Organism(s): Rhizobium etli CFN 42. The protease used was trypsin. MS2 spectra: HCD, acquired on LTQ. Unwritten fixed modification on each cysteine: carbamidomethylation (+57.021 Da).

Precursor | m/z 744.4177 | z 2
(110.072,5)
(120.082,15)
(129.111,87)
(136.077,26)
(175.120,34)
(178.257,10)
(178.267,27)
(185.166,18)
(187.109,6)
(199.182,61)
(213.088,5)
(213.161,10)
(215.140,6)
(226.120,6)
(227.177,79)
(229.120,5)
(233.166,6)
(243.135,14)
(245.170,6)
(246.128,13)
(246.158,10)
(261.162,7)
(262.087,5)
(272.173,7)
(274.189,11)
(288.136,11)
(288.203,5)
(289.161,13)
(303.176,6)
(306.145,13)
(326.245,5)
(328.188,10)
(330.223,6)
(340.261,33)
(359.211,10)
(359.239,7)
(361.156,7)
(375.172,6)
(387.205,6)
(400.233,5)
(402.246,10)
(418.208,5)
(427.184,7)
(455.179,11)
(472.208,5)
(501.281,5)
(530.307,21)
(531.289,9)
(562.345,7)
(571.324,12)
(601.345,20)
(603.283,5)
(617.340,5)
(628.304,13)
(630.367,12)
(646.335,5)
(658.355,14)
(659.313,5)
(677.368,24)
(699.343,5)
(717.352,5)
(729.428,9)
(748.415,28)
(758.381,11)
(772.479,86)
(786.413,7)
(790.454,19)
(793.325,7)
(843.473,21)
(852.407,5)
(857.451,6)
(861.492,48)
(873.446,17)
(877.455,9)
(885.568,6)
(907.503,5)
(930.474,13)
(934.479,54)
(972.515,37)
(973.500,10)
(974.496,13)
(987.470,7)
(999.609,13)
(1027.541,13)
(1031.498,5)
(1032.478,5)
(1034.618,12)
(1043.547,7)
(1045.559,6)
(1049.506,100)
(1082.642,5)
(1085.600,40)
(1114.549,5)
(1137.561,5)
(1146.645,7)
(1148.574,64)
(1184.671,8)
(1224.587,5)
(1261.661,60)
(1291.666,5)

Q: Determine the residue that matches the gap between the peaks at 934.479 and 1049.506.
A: Taking the difference yields 115.027, in agreement with aspartate (D), residue mass 115.027.

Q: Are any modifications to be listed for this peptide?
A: Modifications to report: none.

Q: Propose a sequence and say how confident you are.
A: IILVDGEFAGAINR
Conf.: confident

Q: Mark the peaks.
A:
* 120.08 = Imm-F
* 175.12 = y1
* 199.18 = a2
* 227.18 = b2
* 289.16 = y2
* 326.25 = ILV internal
* 328.19 = LVD internal
* 340.26 = b3
* 402.25 = y3
* 530.31 = y5
* 601.35 = y6
* 748.42 = y7
* 877.46 = y8
* 934.48 = y9
* 1031.50 = y10-H2O
* 1032.48 = y10-NH3
* 1049.51 = y10
* 1148.57 = y11
* 1261.66 = y12

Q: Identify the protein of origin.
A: Glutathione synthetase (gshB, Q2KDE2), residues 213 to 226.

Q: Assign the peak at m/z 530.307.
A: That peak, m/z 530.307, is y5: the last 5 residues (GAINR), charge 1+.

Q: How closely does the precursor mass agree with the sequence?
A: The theoretical m/z is 744.4145, which gives an error of +4.3 ppm.